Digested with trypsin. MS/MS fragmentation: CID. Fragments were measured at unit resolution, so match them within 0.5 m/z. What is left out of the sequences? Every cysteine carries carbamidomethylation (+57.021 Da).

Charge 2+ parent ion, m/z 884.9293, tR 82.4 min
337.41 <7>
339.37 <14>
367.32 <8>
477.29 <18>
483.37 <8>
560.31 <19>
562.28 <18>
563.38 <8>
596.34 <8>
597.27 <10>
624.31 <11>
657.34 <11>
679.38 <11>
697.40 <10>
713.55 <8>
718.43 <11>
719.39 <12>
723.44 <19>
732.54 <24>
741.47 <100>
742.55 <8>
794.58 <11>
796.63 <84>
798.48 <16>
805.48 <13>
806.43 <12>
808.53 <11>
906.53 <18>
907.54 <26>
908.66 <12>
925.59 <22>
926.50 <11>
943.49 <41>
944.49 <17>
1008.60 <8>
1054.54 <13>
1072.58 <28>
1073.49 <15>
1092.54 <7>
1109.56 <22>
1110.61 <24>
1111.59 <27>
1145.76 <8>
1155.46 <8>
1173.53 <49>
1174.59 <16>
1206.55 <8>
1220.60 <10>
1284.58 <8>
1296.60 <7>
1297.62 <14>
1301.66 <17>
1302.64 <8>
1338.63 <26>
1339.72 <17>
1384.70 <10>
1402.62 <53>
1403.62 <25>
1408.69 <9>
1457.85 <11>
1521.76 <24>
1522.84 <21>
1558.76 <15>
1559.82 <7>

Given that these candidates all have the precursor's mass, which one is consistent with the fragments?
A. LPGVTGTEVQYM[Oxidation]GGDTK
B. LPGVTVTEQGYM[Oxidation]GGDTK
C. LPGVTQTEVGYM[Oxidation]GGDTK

It's C: LPGVTQTEVGYM[Oxidation]GGDTK.

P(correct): 0.90
Fragment assignments:
ion	m/z
a(4)	339.37
b(4)	367.32
y(5)	477.29
b(6)	596.34
y(6)	624.31
b(7)-H2O	679.38
b(7)	697.40
a(8)	798.48
b(8)-H2O	808.53
b(9)-H2O	907.54
b(9)-H2O M+1	908.66
b(9)	925.59
y(9)	943.49
y(9) M+1	944.49
y(10)-H2O	1054.54
y(10)	1072.58
y(10) M+1	1073.49
b(11)	1145.76
y(11)	1173.53
y(11) M+1	1174.59
y(12)-NH3	1284.58
y(12)	1301.66
y(12) M+1	1302.64
y(13)-H2O	1384.70
y(13)	1402.62
y(13) M+1	1403.62
b(15)	1521.76
b(15) M+1	1522.84
y(15)	1558.76
y(15) M+1	1559.82